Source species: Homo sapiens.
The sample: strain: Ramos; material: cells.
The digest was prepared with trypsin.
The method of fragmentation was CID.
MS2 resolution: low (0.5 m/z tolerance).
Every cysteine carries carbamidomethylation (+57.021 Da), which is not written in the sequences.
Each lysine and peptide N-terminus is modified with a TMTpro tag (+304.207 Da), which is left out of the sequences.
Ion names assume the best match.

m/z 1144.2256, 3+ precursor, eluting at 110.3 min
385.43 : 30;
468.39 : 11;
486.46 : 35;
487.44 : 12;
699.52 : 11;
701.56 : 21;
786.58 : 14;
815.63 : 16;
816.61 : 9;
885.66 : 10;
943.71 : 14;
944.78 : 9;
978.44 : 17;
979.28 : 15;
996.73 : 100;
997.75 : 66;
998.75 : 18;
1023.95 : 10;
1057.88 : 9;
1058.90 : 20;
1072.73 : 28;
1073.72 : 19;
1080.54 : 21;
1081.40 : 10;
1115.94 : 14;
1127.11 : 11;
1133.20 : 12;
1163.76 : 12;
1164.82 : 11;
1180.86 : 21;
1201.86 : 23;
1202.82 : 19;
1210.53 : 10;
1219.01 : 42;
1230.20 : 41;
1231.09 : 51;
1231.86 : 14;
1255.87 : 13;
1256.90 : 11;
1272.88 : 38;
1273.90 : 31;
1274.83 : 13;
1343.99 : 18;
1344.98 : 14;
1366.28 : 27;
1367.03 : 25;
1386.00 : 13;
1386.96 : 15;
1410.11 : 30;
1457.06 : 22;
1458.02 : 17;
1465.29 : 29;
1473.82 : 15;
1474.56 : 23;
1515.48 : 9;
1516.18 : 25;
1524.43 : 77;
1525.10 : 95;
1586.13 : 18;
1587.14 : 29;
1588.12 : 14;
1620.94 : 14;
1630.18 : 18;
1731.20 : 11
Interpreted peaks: {"385.43": "y3", "468.39": "b1", "486.46": "y4", "487.44": "y4 13C", "699.52": "b3", "701.56": "y6", "786.58": "b4", "815.63": "y7", "816.61": "y7 13C", "943.71": "y8", "944.78": "y8 13C", "996.73": "b6", "997.75": "b6 13C", "1023.95": "b16(2+)", "1072.73": "y9", "1073.72": "y9 13C", "1115.94": "b18(2+)", "1180.86": "b8", "1201.86": "y10", "1202.82": "y10 13C", "1255.87": "y11-17", "1256.90": "y11-17 13C", "1272.88": "y11", "1273.90": "y11 13C", "1343.99": "b9", "1344.98": "b9 13C", "1386.00": "y12", "1457.06": "b10", "1458.02": "b10 13C", "1586.13": "b11"}
Suggested sequence: YACSPLPSYLEGSGCVIAEEQNSQTPLR - secure
Chemical formula: C141[13C]7H233N37[15N]2O50S2
Calculated monoisotopic mass: 3429.6505 Da
Precursor mass error: +1.3 ppm
Intensity explained: 46%
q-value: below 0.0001
Taxon: Homo sapiens
Order taken from the database: A2-C3, P5-L6, P7-S8, G12-V16, S23-Q24, P26-R28